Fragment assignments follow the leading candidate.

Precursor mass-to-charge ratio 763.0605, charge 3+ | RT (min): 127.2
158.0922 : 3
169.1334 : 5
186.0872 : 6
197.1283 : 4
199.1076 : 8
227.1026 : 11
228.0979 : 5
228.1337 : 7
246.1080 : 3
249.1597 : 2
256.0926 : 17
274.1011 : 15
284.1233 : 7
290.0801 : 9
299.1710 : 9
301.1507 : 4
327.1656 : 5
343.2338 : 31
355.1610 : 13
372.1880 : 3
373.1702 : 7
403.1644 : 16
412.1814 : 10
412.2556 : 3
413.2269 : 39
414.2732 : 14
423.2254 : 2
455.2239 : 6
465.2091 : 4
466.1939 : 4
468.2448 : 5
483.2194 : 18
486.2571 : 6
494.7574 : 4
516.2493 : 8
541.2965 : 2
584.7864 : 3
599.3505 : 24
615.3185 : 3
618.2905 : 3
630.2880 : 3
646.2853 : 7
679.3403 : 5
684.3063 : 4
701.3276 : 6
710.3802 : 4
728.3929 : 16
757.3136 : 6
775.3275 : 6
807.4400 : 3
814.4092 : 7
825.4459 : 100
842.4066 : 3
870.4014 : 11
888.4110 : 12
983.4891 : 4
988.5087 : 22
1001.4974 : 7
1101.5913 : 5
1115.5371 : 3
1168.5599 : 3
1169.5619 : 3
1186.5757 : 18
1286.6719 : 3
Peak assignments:
343.2338  y(3) +PVK
414.2732  y(4) +A
599.3505  y(6) +GQ
728.3929  y(7) +E
825.4459  y(8) +P
413.2269  y(8)^2+
988.5087  y(9) +Y
494.7574  y(9)^2+
1101.5913  y(10) +L
1286.6719  y(12) +NA
274.1011  b(3) +DGT
373.1702  b(4) +V
486.2571  b(5) +L
646.2853  b(6) +C[+57.0215]
775.3275  b(7) +E
888.4110  b(8) +L
1001.4974  b(9) +I
1115.5371  b(10) +N
1186.5757  b(11) +A
710.3802  y(7)-H2O
807.4400  y(8)-H2O
256.0926  b(3)-H2O
355.1610  b(4)-H2O
468.2448  b(5)-H2O
757.3136  b(7)-H2O
870.4014  b(8)-H2O
983.4891  b(9)-H2O
1168.5599  b(11)-H2O
246.1080  a(3)
618.2905  a(6)
158.0922  int. NA-CO
169.1334  int. PV-CO
186.0872  int. NA
197.1283  int. PV
199.1076  int. PE-CO
227.1026  int. PE
228.1337  int. IN
284.1233  int. PEG
290.0801  int. C[+57.0215]E
299.1710  int. INA
403.1644  int. LC[+57.0215]E
412.1814  int. PEGQ
412.2556  int. LINA
483.2194  int. PEGQA
516.2493  int. LC[+57.0215]EL
1169.5619  b(11)-H2O isotope
Best candidate: DGTVLC[+57.0215]ELINALYPEGQAPVK - confident
PTMs: carbamidomethylation on C6 | Chemical formula: C101H163N25O33S | Precursor error: +1.3 ppm | Explained intensity: 88% | Source protein: Transgelin-2 (TAGLN2, P37802) | Organism: Homo sapiens | Observed mass: 2286.160 Da | Stretches of unproven order: D1-T3, G16-Q17, P19-K21

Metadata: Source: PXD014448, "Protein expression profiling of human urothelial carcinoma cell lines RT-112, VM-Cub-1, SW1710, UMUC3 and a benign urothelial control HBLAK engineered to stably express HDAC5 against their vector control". Origin (species): Homo sapiens. Conditions of this sample: strain: RT-112; material: cultured cells; genotype: empty vector control; health: urothelial carcinoma; medium: DMEM GlutaMAX with 10% fetal calf serum. The peptides result from digestion with trypsin. Measured on Q Exactive (HCD).